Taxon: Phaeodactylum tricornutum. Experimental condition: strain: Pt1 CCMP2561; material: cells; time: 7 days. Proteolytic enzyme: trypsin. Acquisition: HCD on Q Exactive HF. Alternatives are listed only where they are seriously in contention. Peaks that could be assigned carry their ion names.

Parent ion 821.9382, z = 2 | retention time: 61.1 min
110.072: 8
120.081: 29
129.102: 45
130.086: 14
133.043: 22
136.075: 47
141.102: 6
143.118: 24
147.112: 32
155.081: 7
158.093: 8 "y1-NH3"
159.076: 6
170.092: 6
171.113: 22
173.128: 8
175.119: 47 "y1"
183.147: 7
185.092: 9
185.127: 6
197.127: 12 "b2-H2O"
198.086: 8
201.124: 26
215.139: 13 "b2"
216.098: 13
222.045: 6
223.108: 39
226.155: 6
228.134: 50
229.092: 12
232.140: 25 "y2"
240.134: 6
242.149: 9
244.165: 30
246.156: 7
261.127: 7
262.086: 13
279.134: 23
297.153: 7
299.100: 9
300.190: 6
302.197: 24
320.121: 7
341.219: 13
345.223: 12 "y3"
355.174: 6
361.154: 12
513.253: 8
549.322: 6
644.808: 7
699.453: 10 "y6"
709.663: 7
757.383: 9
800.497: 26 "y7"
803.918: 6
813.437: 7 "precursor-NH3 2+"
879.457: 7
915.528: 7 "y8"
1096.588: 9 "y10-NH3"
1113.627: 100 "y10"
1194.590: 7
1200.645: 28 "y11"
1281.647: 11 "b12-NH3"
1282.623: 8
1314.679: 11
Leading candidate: ITNNSPTDTIQLLGR (0.99)
Matched intensity: 31% | Cleavages seen: 9 of 14 | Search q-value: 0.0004 | Order taken from the database: I1-T2, P6-T7, I10-L12